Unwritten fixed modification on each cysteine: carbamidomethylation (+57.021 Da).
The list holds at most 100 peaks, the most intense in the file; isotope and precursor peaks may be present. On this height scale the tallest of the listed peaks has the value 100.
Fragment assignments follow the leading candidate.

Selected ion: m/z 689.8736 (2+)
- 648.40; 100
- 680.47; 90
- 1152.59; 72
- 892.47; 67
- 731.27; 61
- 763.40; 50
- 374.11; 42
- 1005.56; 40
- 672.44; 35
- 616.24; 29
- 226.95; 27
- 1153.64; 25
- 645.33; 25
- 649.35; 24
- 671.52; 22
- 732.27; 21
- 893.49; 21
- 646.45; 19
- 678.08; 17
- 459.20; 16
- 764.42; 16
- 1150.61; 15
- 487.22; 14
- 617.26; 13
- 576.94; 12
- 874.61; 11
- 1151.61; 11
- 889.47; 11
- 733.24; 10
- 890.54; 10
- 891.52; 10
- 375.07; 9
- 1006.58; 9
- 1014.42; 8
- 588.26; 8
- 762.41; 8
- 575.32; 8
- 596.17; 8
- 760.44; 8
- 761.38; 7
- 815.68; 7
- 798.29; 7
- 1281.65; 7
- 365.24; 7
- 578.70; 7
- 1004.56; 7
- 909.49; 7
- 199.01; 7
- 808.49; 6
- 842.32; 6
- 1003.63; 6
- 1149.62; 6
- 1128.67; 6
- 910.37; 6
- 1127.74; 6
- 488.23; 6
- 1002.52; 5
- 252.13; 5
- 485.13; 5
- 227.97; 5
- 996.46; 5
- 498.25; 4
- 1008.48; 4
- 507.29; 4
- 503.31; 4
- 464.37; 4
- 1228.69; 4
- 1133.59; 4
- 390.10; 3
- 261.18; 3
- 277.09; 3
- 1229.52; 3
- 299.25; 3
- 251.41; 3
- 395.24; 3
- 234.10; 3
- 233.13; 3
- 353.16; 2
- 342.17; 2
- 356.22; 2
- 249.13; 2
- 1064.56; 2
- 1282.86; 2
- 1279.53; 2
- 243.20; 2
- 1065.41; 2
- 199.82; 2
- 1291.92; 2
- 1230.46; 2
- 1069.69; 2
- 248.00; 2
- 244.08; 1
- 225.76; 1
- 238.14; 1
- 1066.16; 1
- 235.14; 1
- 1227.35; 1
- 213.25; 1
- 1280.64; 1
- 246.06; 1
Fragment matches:
ion	m/z
y(2)	252.13
y(3)	365.24
y(4)	464.37
y(6)	648.40
y(7)	763.40
y(8)	892.47
y(9)	1005.56
y(9)^2	503.31
y(10)	1152.59
y(10)^2	576.94
y(11)	1281.65
b(2)	226.95
b(3)	374.11
b(4)	487.22
b(5)	616.24
b(6)	731.27
b(9)	1014.42
b(11)	1228.69
y(2)-H2O	234.10
b(3)-H2O	356.22
b(9)-H2O	996.46
a(2)	199.01
a(4)	459.20
a(5)	588.26
prec-H2O^2	680.47
b(3)+i	375.07
b(4)+i	488.23
b(5)+i	617.26
y(6)+i	649.35
b(6)+i	732.27
y(7)+i	764.42
y(8)+i	893.49
y(9)+i	1006.58
y(10)+i	1153.64
b(11)+i	1229.52
Proposed peptide: PEFLEDPSVLTK(+4.03), 99%
Modified residues: a SILAC label on K12
Chemical formula: C63H95[2H]4N13O21
Mass error: -0.2 ppm
Matched intensity: 67%
Bond coverage: 10 of 11
Protein match: Lamina-associated polypeptide 2, isoform alpha (TMPO, P42166)
Protein positions: 2-13
Observed mass: 1377.733 Da
Order taken from the database: P7-S8

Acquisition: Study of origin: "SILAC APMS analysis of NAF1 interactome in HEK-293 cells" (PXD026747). The origin of the sample is Homo sapiens. Sample details: strain: Flp-In T-REx 293; material: cells; time: 3 h induction. Enzymatic digestion was performed using trypsin. MS/MS acquired on LTQ Orbitrap Elite. Low-resolution MS/MS; allow 0.5 m/z on fragment masses.